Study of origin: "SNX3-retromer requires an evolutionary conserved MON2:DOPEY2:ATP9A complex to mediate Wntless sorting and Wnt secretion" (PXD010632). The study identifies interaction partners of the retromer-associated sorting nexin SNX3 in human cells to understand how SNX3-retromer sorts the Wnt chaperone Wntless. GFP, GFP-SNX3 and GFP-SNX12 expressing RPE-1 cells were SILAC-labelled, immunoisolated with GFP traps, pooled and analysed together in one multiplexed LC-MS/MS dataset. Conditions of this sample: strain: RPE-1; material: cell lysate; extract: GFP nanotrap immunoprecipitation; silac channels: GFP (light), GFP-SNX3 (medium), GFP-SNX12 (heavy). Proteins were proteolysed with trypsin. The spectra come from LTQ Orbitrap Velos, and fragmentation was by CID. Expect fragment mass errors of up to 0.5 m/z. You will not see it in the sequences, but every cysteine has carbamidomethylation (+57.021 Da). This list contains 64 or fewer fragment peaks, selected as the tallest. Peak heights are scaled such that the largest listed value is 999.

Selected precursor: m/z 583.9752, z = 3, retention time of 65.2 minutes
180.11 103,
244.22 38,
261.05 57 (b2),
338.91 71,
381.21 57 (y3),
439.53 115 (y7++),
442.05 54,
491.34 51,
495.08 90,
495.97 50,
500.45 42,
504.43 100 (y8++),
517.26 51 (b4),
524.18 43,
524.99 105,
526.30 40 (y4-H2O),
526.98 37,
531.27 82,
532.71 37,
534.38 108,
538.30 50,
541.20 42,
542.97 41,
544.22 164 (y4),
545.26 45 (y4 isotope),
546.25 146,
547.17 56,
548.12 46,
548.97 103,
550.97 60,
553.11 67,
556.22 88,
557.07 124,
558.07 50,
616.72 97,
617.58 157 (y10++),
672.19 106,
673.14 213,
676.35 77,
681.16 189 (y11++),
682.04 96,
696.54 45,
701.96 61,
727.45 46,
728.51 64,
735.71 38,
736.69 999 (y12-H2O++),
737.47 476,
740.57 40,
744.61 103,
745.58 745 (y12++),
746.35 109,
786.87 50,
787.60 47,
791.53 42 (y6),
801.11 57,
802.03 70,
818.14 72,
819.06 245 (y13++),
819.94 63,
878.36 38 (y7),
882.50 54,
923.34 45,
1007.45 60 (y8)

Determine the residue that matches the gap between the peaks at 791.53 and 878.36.
Between the peaks lies a gap of 86.83, matching serine (S), for which the residue mass is 87.03.

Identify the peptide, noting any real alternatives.
- LM(+15.99)QQLLESDK(+4.03)YAER(+6.02) [0.99]

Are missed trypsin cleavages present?
No missed sites.

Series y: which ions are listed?
y3, y4, y6, y7, y8, y10, y11, y12 and y13.